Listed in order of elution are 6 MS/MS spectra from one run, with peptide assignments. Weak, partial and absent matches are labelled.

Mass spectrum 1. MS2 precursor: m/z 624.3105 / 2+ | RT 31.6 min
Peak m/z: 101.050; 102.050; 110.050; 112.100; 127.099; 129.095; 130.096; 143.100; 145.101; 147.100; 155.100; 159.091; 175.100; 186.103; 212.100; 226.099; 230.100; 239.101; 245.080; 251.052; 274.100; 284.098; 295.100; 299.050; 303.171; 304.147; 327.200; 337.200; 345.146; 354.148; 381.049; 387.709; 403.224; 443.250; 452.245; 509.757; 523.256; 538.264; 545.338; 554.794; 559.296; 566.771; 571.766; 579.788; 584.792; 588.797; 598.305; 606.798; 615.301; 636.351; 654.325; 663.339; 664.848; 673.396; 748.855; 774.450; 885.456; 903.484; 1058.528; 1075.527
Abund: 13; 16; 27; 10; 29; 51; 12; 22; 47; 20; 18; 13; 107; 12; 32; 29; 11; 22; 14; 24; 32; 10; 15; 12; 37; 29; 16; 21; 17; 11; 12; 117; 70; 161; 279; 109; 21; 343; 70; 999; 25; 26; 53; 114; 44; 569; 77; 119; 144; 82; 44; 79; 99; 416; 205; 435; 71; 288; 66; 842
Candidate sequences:
1. ATGDETGAK(me)VER	probable, 90%
Measured neutral mass: 1246.606 Da
Fragment ions: 212.100 = b_3-H2O, 274.100 = internal TGD, 337.200 = y_6^2, 403.224 = y_3, 452.245 = y_8^2, 509.757 = y_9^2, 538.264 = y_10^2, 545.338 = y_4, 579.788 = y_11-H2O^2, 588.797 = y_11^2, 615.301 = prec-H2O^2, 673.396 = y_6, 774.450 = y_7, 885.456 = y_8-H2O, 903.484 = y_8, 1075.527 = y_10

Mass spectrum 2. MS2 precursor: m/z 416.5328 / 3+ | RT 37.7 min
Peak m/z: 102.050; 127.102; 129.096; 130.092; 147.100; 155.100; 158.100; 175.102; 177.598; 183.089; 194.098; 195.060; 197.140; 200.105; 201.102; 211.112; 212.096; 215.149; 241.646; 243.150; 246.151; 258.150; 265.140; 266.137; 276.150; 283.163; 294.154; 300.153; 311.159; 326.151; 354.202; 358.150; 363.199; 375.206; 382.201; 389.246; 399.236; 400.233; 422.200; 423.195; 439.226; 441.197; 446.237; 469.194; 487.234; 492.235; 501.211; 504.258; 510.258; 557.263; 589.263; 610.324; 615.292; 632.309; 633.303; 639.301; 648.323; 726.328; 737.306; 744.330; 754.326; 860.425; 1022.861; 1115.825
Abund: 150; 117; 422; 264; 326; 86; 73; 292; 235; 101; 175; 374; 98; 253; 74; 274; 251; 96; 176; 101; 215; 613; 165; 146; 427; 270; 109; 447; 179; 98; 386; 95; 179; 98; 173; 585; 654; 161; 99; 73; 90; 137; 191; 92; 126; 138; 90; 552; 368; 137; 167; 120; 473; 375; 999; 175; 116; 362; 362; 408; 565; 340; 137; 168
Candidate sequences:
1. (cam)-AQMVQEDLEK	possible, 60%
2. AQM(cam)VQEDLEK	unlikely, 25%
Measured neutral mass: 1246.577 Da
Fragment ions (best match): 258.150 = y_2-H2O, 276.150 = y_2, 389.246 = y_3, 422.200 = y_7-NH3^2, 487.234 = b_4, 504.258 = y_4, 615.292 = b_5, 633.303 = y_5, 726.328 = b_6-H2O, 744.330 = b_6, 860.425 = y_7

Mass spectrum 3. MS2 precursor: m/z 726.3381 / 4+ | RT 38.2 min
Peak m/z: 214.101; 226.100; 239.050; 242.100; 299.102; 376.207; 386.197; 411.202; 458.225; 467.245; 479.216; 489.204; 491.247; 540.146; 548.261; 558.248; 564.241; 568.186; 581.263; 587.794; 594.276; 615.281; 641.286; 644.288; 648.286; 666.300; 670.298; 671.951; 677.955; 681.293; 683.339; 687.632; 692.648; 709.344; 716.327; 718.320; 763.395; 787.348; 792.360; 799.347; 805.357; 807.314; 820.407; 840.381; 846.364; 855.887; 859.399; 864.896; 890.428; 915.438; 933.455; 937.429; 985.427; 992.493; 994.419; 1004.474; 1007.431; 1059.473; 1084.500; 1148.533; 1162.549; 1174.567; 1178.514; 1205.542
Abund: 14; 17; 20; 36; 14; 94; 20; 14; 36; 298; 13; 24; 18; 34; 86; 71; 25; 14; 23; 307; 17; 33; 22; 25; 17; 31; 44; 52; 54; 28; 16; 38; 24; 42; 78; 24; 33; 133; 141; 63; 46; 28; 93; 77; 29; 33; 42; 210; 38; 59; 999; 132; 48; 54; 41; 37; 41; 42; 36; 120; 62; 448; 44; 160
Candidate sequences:
1. GPSGPQGPGGPP(ox)GPKGNSGEP(ox)GAP(ox)GSKGDTGAK	unlikely, 35%
2. another sequence or form	likely, 65%
Measured neutral mass: 2901.323 Da
Fragment ions: 458.225 = y_10-H2O^2, 491.247 = y_5, 548.261 = y_6, 558.248 = internal P(ox)GSKGD, 564.241 = b_7-NH3, 581.263 = b_7, 587.794 = y_13^2, 718.320 = b_9-NH3, 763.395 = y_8, 792.360 = b_10, 820.407 = y_9, 855.887 = b_20-H2O^2, 864.896 = b_20^2, 915.438 = y_10-H2O, 933.455 = y_10, 985.427 = b_12-NH3, 1059.473 = b_13, 1084.500 = y_24^2, 1174.567 = y_13

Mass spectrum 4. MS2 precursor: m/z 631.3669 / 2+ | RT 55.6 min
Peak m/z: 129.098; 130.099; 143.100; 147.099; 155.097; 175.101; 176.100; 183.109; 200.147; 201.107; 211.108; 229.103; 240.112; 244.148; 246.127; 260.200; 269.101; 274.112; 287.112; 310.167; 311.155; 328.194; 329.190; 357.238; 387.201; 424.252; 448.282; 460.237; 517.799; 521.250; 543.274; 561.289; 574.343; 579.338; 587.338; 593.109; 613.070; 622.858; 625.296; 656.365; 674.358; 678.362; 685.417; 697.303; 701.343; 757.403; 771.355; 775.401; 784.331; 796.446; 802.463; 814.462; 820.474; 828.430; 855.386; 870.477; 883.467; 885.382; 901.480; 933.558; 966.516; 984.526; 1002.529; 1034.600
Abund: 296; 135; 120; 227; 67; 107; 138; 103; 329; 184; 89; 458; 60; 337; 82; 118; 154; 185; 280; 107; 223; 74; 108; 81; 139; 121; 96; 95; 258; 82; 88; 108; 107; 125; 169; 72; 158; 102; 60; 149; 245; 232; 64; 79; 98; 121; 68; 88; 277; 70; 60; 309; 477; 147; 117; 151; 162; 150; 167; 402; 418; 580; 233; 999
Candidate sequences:
1. NLTIK(me)TESTLK	probable, 90%
Measured neutral mass: 1260.719 Da
Fragment ions: 211.108 = b_2-NH3, 260.200 = y_2, 424.252 = b_4-H2O, 448.282 = y_4, 460.237 = internal K(me)TES, 517.799 = y_9^2, 574.343 = y_10^2, 622.858 = prec-NH3^2, 678.362 = y_6, 685.417 = b_6, 796.446 = b_7-H2O, 802.463 = y_7-H2O, 814.462 = b_7, 820.474 = y_7, 883.467 = b_8-H2O, 901.480 = b_8, 933.558 = y_8, 984.526 = b_9-H2O, 1002.529 = b_9, 1034.600 = y_9

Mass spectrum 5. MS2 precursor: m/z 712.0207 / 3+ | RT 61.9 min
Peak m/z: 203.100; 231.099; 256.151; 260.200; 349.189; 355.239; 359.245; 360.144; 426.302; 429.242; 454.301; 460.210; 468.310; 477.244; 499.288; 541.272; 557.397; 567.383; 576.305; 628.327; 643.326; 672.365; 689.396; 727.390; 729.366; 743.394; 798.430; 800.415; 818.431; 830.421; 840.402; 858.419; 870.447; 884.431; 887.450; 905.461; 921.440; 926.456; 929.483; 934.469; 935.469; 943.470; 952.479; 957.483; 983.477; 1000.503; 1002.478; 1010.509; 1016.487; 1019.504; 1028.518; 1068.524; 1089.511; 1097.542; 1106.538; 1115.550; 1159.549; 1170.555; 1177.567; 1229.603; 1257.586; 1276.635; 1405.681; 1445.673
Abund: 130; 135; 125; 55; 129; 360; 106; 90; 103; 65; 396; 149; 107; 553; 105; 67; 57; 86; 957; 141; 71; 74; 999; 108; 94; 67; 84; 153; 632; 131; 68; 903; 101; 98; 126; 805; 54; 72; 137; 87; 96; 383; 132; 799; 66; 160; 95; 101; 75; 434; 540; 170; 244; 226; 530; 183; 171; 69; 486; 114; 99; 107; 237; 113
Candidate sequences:
1. TEELNK(me)EVASNSELVQSSR	likely, 80%
2. another sequence or form	unlikely, 20%
Measured neutral mass: 2133.040 Da
Fragment ions: 203.100 = a_2, 231.099 = b_2, 349.189 = y_3, 360.144 = b_3, 460.210 = y_4-NH3, 477.244 = y_4, 576.305 = y_5, 672.365 = y_6-NH3, 689.396 = y_6, 729.366 = b_6, 800.415 = y_7-H2O, 818.431 = y_7, 830.421 = a_7, 840.402 = b_7-H2O, 858.419 = b_7, 884.431 = b_16-H2O^2, 887.450 = y_8-H2O, 905.461 = y_8, 929.483 = a_8, 943.470 = y_17-H2O^2, 952.479 = y_17^2, 957.483 = b_8, 1002.478 = y_9-NH3, 1010.509 = b_9-H2O, 1019.504 = y_9, 1028.518 = b_9, 1089.511 = y_10-NH3, 1097.542 = b_10-H2O, 1106.538 = y_10, 1115.550 = b_10, 1159.549 = y_11-H2O, 1177.567 = y_11, 1229.603 = b_11, 1276.635 = y_12, 1405.681 = y_13, 1445.673 = b_13

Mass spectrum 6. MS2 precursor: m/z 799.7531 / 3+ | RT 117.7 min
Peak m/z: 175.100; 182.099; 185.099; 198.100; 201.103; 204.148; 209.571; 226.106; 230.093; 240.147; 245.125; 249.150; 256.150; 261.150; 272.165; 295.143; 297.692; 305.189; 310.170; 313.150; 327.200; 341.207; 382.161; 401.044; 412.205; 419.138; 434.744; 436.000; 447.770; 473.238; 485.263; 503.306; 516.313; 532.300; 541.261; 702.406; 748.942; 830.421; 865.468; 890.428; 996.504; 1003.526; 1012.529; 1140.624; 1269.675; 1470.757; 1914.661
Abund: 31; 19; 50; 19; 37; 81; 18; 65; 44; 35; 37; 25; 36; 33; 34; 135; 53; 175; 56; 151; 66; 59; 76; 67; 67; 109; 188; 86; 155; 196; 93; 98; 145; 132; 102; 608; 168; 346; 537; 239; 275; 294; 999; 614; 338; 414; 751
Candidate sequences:
1. SPQSLSAAIAAMQKFYGLQVTGK as its M+1 isotope	probable, 90%
Measured neutral mass: 2396.237 Da (M+1 peak)
Fragment ions: 313.150 = b_3, 327.200 = internal AAIA, 382.161 = b_4-H2O, 532.300 = y_5, 702.406 = y_7, 865.468 = y_8, 1012.529 = y_9, 1140.624 = y_10, 1470.757 = y_13

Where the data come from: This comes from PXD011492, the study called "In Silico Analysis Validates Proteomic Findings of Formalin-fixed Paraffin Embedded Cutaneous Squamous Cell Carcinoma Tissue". Species of origin: Homo sapiens. Experimental condition: material: skin tissue, formalin-fixed paraffin-embedded, laser-capture microdissected; clinical group: cutaneous squamous cell carcinoma tumor. The proteins underwent trypsin digestion. Tandem mass spectra were obtained on LTQ Orbitrap.